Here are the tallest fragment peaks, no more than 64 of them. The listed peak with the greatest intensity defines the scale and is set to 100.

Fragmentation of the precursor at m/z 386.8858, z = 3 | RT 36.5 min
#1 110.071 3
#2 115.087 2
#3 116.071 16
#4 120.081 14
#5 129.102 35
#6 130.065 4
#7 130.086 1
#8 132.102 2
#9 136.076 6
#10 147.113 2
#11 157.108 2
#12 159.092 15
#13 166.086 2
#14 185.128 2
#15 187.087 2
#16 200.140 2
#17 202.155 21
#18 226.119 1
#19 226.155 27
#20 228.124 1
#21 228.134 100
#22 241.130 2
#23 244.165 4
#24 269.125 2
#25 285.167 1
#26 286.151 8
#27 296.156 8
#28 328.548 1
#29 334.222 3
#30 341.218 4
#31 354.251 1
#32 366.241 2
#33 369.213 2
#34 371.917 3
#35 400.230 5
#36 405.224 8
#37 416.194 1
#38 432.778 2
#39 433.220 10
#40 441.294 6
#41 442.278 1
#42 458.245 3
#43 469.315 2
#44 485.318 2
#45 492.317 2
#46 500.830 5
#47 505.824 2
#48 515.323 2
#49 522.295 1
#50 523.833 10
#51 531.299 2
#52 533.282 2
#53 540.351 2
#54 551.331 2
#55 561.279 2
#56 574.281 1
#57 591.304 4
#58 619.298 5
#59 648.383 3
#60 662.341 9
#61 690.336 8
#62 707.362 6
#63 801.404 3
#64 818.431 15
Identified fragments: 116.071 y1 | 244.165 y2 | 341.218 y3 | 469.315 y4 | 540.351 y5 | 286.151 b2 | 433.220 b3 | 619.298 b4 | 690.336 b5 | 818.431 b6 | 458.245 b7++ | 522.295 b8++ | 226.155 y2-H2O | 269.125 b2-NH3 | 416.194 b3-NH3 | 801.404 b6-NH3 | 405.224 a3 | 591.304 a4 | 662.341 a5 | 354.251 int(KPK) | 120.081 imm F | 159.092 imm W
ID: REFWAKPKP
Probability: 99%
Competing matches: none close
Molecular formula: C56H83N15O12 | Share of listed intensity explained: 38% | Bond coverage: 7 of 8 | From protein: HIG1 domain family member 1A, mitochondrial (HIGD1A, Q9Y241) | Position in protein: 85-93 | Observed mass: 1157.636 Da | Residues the ladder does not order: R1-E2

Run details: The sample material stems from Homo sapiens. Sample details: extract: HLA-I bound peptides (immunoprecipitation). No digest: the peptides were measured without adding a protease. Acquisition: HCD on Orbitrap Fusion Lumos.